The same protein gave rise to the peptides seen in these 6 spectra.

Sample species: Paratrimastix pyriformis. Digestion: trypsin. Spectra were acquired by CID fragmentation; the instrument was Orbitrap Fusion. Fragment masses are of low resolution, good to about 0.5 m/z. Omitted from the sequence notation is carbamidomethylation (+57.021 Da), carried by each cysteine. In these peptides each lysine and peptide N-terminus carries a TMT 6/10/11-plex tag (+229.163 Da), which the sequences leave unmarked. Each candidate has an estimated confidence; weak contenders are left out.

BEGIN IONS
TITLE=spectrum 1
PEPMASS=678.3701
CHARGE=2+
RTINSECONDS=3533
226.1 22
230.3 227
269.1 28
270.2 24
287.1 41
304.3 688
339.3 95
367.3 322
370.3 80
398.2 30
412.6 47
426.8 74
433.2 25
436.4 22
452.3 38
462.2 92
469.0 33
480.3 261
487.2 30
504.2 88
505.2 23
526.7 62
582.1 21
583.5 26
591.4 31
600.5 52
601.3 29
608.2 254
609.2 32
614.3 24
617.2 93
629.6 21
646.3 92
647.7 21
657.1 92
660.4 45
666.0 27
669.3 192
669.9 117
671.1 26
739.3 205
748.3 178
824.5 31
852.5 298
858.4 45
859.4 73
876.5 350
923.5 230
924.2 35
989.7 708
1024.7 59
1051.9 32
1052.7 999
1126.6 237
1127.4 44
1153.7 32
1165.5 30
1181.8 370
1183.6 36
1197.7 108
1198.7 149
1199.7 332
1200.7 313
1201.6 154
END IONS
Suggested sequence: HLQMLAEER (prob. 99%)
Ions assigned: 287.1 is y2-NH3 | 304.3 is y2 | 339.3 is a1 | 367.3 is b1 | 370.3 is b4++ | 433.2 is y3 | 452.3 is a2 | 462.2 is b2-H2O | 480.3 is b2 | 487.2 is y4-NH3 | 504.2 is y4 | 505.2 is y4 isotope | 591.4 is b3-NH3 | 608.2 is b3 | 609.2 is b3 isotope | 617.2 is y5 | 669.3 is parent-H2O++ | 739.3 is b4 | 748.3 is y6 | 824.5 is a5 | 852.5 is b5 | 858.4 is y7-H2O | 859.4 is y7-NH3 | 876.5 is y7 | 923.5 is b6 | 989.7 is y8 | 1052.7 is b7 | 1181.8 is b8

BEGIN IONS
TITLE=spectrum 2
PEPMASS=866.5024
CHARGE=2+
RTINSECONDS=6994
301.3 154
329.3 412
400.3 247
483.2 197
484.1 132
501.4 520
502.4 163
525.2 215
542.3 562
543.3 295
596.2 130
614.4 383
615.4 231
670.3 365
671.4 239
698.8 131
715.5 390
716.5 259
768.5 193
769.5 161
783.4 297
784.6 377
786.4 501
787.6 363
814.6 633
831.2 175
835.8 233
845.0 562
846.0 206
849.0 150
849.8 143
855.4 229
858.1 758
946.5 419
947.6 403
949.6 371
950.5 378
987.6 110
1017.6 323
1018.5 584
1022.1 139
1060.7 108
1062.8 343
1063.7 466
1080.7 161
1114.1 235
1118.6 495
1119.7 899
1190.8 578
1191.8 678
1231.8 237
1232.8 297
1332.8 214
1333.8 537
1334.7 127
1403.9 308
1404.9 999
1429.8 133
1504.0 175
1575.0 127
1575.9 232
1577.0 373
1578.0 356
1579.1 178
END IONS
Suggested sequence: VATLTAYLQPAQAR (prob. 99%)
Ions assigned: 301.3 is a1 | 329.3 is b1 | 400.3 is b2 | 483.2 is b3-H2O | 501.4 is b3 | 502.4 is b3 isotope | 525.2 is y5-NH3 | 542.3 is y5 | 614.4 is b4 | 670.3 is y6 | 715.5 is b5 | 768.5 is b6-H2O | 783.4 is y7 | 786.4 is b6 | 946.5 is y8 | 949.6 is b7 | 1017.6 is y9 | 1062.8 is b8 | 1118.6 is y10 | 1190.8 is b9 | 1231.8 is y11 | 1332.8 is y12 | 1403.9 is y13

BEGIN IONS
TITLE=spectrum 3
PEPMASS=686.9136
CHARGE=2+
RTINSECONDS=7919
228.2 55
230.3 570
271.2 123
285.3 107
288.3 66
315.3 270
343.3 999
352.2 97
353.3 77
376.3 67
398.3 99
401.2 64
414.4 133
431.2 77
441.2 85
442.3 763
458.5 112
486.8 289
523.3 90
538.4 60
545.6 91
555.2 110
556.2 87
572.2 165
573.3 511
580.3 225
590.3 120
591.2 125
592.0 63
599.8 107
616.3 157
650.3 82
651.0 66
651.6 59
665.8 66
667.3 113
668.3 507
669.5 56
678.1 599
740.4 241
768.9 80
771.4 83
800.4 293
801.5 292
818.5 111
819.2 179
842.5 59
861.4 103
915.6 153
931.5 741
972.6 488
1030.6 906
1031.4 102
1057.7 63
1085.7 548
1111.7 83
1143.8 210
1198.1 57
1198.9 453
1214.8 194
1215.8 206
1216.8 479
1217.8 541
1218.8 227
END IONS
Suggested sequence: LVMDLNGIIR (prob. 99%)
Ions assigned: 271.2 is y2-NH3 | 288.3 is y2 | 315.3 is a1 | 343.3 is b1 | 414.4 is a2 | 441.2 is y4-NH3 | 442.3 is b2 | 458.5 is y4 | 573.3 is b3 | 678.1 is parent-H2O++ | 800.4 is y7 | 915.6 is b6 | 931.5 is y8 | 972.6 is b7 | 1030.6 is y9 | 1031.4 is y9 isotope | 1057.7 is a8 | 1085.7 is b8 | 1198.9 is b9

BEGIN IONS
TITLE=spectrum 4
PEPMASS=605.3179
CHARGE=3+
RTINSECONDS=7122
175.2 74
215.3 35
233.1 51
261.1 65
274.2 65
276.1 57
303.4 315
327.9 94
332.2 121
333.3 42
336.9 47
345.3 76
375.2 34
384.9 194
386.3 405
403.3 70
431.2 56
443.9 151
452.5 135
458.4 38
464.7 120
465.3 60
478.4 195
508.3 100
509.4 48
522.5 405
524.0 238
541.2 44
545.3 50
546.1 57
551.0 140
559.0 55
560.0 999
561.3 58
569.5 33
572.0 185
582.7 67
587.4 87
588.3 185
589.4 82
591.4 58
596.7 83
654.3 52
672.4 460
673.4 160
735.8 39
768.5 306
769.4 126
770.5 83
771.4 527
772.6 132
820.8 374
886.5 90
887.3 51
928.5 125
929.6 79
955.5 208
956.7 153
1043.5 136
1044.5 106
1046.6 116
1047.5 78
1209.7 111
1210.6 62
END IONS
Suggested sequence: DITLVDCYPYAVR (prob. 99%)
Ions assigned: 175.2 is y1 | 274.2 is y2 | 303.4 is y5++ | 384.9 is y6++ | 386.3 is b5++ | 443.9 is b6++ | 458.4 is b2 | 464.7 is y7++ | 508.3 is y4 | 522.5 is y8++ | 524.0 is b7++ | 572.0 is y9++ | 587.4 is y5-H2O | 588.3 is y5-NH3 | 589.4 is y5-NH3 isotope | 672.4 is b4 | 673.4 is b4 isotope | 768.5 is y6 | 769.4 is y6 isotope | 820.8 is b12++ | 886.5 is b6 | 887.3 is b6 isotope | 928.5 is y7 | 929.6 is y7 isotope | 1043.5 is y8 | 1044.5 is y8 isotope | 1046.6 is b7 | 1047.5 is b7 isotope | 1209.7 is b8 | 1210.6 is b8 isotope

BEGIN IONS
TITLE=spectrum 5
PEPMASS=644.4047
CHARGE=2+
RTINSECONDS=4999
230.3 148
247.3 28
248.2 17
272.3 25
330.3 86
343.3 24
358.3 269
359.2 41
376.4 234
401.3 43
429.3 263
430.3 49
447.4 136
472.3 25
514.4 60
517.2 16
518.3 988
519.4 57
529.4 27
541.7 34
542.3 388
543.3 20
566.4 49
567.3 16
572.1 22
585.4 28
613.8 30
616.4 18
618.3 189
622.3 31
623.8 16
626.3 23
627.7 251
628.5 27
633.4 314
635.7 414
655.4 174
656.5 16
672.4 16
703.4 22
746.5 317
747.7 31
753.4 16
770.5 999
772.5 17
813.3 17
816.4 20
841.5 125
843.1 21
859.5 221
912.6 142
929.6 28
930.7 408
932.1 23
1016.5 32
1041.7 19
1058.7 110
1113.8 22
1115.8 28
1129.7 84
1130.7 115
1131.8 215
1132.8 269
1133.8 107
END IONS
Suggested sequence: QALLDAAK (prob. 99%)
Ions assigned: 330.3 is a1 | 358.3 is b1 | 376.4 is y1 | 401.3 is a2 | 429.3 is b2 | 447.4 is y2 | 514.4 is a3 | 518.3 is y3 | 519.4 is y3 isotope | 542.3 is b3 | 543.3 is b3 isotope | 633.4 is y4 | 635.7 is parent-H2O++ | 655.4 is b4 | 656.5 is b4 isotope | 746.5 is y5 | 753.4 is b5-NH3 | 770.5 is b5 | 841.5 is b6 | 859.5 is y6 | 912.6 is b7 | 930.7 is y7

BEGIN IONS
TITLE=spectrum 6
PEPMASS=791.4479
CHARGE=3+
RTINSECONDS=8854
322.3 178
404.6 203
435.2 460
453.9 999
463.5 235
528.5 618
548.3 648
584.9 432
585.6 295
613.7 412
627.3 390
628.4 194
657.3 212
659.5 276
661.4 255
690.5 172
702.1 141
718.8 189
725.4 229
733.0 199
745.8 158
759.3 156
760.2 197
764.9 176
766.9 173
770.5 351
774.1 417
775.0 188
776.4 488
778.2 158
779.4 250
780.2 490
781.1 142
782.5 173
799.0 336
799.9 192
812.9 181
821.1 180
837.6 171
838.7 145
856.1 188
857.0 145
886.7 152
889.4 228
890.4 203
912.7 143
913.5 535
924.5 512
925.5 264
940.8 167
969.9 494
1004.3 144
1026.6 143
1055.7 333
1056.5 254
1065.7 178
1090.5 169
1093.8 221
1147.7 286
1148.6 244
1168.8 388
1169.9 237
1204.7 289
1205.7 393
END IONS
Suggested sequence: VVAQPTVMIGGSNIDLLLM[Oxidation]R (prob. 99%)
Ions assigned: 322.3 is y2 | 435.2 is y3 | 548.3 is y4 | 613.7 is b10++ | 627.3 is b4 | 628.4 is b4 isotope | 659.5 is y12++ | 661.4 is y5 | 759.3 is y6-NH3 | 774.1 is y14++ | 776.4 is y6 | 799.0 is b14++ | 889.4 is y7 | 913.5 is b16++ | 924.5 is b7 | 925.5 is b7 isotope | 969.9 is b17++ | 1055.7 is b8 | 1056.5 is b8 isotope | 1090.5 is y9 | 1147.7 is y10 | 1148.6 is y10 isotope | 1168.8 is b9 | 1169.9 is b9 isotope | 1204.7 is y11

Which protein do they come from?
97 kDa heat shock protein (PAPYR_1497, A0ABQ8UTH8).

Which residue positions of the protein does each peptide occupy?
QALLDAAK (170-177), VVAQPTVMIGGSNIDLLLMR (236-255), DITLVDCYPYAVR (404-416), LVMDLNGIIR (503-512), HLQMLAEER (694-702), VATLTAYLQPAQAR (772-785).

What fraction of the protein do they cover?
That is 74 of 964 residues, so 8%.